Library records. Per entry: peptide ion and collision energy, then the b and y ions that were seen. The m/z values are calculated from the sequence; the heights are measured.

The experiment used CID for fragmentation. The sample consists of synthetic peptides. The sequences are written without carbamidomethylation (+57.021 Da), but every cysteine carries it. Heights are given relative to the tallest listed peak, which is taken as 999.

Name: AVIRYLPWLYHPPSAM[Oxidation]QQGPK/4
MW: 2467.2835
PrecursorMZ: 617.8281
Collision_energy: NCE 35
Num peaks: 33
284.197 50 b3
302.184 10 b5(2+)
358.726 170 b6(2+)
407.253 120 b7(2+)
429.246 10 y4
440.298 20 b4
490.578 60 y13(3+)
500.292 140 b8(2+)
528.761 40 y10(2+)
557.304 220 y5
584.956 999 y15(3+)
588.991 40 b15(3+)
597.290 60 y11(2+)
603.361 60 b5
638.366 20 b10(2+)
678.822 340 y12(2+)
704.340 20 y6
706.896 20 b11(2+)
716.445 400 b6
723.375 20 b18(3+)
729.039 10 y18(3+)
735.364 440 y13(2+)
742.382 30 b19(3+)
755.422 10 b12(2+)
766.733 300 y19(3+)
803.948 10 b13(2+)
813.498 30 b7
828.404 200 y14(2+)
847.464 30 b14(2+)
876.930 819 y15(2+)
882.983 50 b15(2+)
999.577 50 b8
1056.514 10 y10

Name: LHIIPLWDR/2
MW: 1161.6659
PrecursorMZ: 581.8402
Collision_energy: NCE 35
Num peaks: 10
251.150 519 b2
364.234 599 b3
476.225 10 y3
477.318 320 b4
525.298 300 y8(2+)
686.362 759 y5
687.455 260 b6
799.446 539 y6
912.530 999 y7
988.561 30 b8

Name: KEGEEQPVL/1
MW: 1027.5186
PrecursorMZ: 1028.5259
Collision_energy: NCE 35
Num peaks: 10
328.223 60 y3
444.209 110 b4
456.282 60 y4
573.251 210 b5
585.324 10 y5
701.310 989 b6
771.388 50 y7
798.363 90 b7
897.431 999 b8
900.431 60 y8

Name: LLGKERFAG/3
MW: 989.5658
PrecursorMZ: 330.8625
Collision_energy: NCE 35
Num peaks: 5
227.175 70 b2
382.706 999 y7(2+)
439.248 440 y8(2+)
458.274 10 b8(2+)
579.289 10 y5

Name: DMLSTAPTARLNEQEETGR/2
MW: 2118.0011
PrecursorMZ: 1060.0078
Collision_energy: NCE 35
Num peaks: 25
333.188 50 y3
360.159 20 b3
462.231 70 y4
591.273 10 y5
651.823 10 y11(2+)
702.347 50 y12(2+)
719.332 100 y6
750.874 60 y13(2+)
786.392 70 y14(2+)
836.916 30 y15(2+)
848.374 30 y7
880.432 40 y16(2+)
936.974 50 y17(2+)
962.417 50 y8
1002.494 999 y18(2+)
1044.514 40 b10
1075.501 70 y9
1157.598 10 b11
1271.641 30 b12
1400.684 120 b13
1528.742 30 b14
1657.785 60 b15
1759.857 10 y16
1786.828 70 b16
1944.897 30 b18

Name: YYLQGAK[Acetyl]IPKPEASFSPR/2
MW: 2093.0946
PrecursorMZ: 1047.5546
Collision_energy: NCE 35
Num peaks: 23
327.134 10 b2
440.218 10 b3
568.277 10 b4
593.304 10 y5
625.298 20 b5
664.341 60 y6
696.335 20 b6
735.409 20 y13(2+)
763.920 40 y14(2+)
827.949 30 y15(2+)
866.441 70 b7
884.491 80 y16(2+)
890.437 230 y8
966.023 10 y17(2+)
979.525 110 b8
1018.532 20 y9
1115.584 999 y10
1228.668 180 y11
1398.774 80 y12
1430.768 20 b12
1469.811 20 y13
1526.833 70 y14
1654.891 10 y15

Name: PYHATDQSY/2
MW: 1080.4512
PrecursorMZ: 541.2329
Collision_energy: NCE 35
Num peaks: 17
182.081 371 y1
269.113 640 y2
397.172 243 y3
398.182 295 b3
407.180 218 b7(2+)
411.175 13 y7(2+)
450.696 986 b8(2+)
469.219 205 b4
512.199 128 y4
570.267 269 b5
613.246 141 y5
684.284 128 y6
685.294 666 b6
813.353 999 b7
821.342 38 y7
900.385 640 b8
984.406 13 y8

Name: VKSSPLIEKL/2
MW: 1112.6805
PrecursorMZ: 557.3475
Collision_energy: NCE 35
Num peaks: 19
228.171 180 b2
260.197 80 y2
315.203 40 b3
356.734 20 y6(2+)
389.239 110 y3
402.235 50 b4
443.766 30 y8(2+)
491.800 210 b9(2+)
499.287 30 b5
502.324 40 y4
507.813 280 y9(2+)
612.372 40 b6
615.408 20 y5
712.460 160 y6
725.456 170 b7
799.492 170 y7
854.498 250 b8
886.524 999 y8
982.593 30 b9

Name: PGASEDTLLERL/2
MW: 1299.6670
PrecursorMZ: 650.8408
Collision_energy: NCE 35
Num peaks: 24
226.119 140 b3
288.203 190 y2
313.151 70 b4
417.246 310 y3
442.193 190 b5
494.769 10 y8(2+)
530.330 539 y4
538.285 30 y9(2+)
557.220 559 b6
573.804 20 y10(2+)
585.293 999 b11(2+)
602.314 20 y11(2+)
643.414 250 y5
658.268 20 b7
744.461 939 y6
771.352 120 b8
859.488 699 y7
884.436 140 b9
988.531 320 y8
1013.479 130 b10
1075.563 500 y9
1146.600 260 y10
1169.580 30 b11
1203.622 330 y11

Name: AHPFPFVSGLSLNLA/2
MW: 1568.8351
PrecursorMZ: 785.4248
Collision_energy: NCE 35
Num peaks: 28
317.182 30 y3
398.711 10 b7(2+)
430.266 10 y4
442.227 10 b8(2+)
453.224 40 b4
470.737 10 b9(2+)
517.298 30 y5
527.279 20 b10(2+)
550.277 10 b5
570.795 50 b11(2+)
630.382 30 y6
684.359 230 b13(2+)
687.404 60 y7
697.346 120 b6
740.901 999 b14(2+)
749.906 120 y14(2+)
774.436 50 y8
796.414 90 b7
873.504 20 y9
883.446 60 b8
940.468 30 b9
1020.572 10 y10
1053.552 160 b10
1117.625 50 y11
1140.584 60 b11
1253.668 90 b12
1361.746 20 y13
1367.711 40 b13